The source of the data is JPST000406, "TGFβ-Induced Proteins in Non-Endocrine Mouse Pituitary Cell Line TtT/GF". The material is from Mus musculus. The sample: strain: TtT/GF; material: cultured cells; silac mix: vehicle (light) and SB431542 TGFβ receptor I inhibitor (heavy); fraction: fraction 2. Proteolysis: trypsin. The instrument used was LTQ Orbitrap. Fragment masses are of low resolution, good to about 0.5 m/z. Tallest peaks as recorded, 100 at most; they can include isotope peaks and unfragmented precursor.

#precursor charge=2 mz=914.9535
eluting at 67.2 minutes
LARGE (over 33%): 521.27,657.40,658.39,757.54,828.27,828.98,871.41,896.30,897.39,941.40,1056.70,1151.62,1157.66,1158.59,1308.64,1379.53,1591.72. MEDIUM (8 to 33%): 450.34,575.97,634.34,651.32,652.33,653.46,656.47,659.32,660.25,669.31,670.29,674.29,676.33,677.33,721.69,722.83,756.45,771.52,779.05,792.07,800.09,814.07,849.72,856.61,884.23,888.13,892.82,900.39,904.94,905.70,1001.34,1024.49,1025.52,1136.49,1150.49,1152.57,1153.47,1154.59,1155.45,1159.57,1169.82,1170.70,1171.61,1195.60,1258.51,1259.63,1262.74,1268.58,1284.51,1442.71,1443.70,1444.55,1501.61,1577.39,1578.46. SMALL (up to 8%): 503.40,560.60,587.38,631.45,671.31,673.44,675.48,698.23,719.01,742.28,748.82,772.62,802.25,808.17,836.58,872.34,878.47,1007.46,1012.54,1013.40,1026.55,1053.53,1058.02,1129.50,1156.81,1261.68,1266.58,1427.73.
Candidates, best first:
1) GDLVC(+57.02)EVDLGHLAPDGR(+6.02): firm
PTMs: carbamidomethylation on C5 and a heavy SILAC label on R17
Formula: C70[13C]6H123N23O27S
Calculated monoisotopic mass: 1827.8881 Da
Mass error: +2.4 ppm
Neutral mass: 1827.892 Da
Stretches of unproven order: G1-D2, L3-V4, P14-D15, G16-R17
Peak labels: 450.34 -> y4; 503.40 -> y5-18; 521.27 -> y5; 634.34 -> y6; 674.29 -> b6; 722.83 -> y13^2; 771.52 -> y7; 828.27 -> y8; 828.98 -> y15^2; 941.40 -> y9; 1001.34 -> b9; 1056.70 -> y10; 1155.45 -> y11; 1195.60 -> b11; 1266.58 -> y12-18; 1284.51 -> y12; 1308.64 -> b12; 1379.53 -> b13; 1427.73 -> y13-17; 1444.55 -> y13; 1591.72 -> b15